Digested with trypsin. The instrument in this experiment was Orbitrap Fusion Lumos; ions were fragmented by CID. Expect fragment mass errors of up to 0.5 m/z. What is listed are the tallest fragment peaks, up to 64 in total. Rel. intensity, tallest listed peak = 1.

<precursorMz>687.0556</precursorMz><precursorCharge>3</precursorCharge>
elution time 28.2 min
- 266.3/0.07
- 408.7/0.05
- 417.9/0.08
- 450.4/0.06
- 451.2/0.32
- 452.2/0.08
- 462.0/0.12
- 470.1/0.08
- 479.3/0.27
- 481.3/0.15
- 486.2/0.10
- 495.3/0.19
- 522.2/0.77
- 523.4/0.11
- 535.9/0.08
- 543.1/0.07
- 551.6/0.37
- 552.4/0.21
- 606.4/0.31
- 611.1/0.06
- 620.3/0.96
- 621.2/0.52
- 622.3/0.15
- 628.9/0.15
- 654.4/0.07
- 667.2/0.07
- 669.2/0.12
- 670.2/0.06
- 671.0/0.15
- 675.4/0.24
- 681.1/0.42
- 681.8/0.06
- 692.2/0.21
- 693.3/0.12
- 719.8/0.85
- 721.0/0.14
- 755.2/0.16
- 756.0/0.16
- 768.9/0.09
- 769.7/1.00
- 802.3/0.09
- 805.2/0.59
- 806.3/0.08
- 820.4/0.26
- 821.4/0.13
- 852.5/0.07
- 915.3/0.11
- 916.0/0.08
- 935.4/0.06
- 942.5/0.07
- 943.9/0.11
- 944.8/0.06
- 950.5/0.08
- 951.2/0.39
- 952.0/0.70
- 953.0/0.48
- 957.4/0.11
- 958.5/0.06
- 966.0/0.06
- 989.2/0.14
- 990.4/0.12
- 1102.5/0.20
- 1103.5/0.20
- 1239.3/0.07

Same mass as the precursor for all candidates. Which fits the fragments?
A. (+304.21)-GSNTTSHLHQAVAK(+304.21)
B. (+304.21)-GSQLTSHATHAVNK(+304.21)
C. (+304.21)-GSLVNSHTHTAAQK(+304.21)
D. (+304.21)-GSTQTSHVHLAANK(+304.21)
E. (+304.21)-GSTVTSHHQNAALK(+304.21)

It's A: (+304.21)-GSNTTSHLHQAVAK(+304.21). The b and y ion matches total 19 for A, 3 for B, 5 for C, 11 for D and 8 for E.

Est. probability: 99%
Labelled peaks: 451.2 = y1, 452.2 = y1 M+1, 479.3 = y6(2+), 486.2 = b7-H2O(2+), 495.3 = b7(2+), 522.2 = y2, 523.4 = y2 M+1, 535.9 = y7(2+), 551.6 = b8(2+), 620.3 = b9(2+), 681.1 = prec-H2O(3+), 719.8 = b11(2+), 769.7 = b12(2+), 802.3 = y5-H2O, 805.2 = b13(2+), 820.4 = y5, 821.4 = y5 M+1, 957.4 = y6, 958.5 = y6 M+1, 989.2 = b7, 1102.5 = b8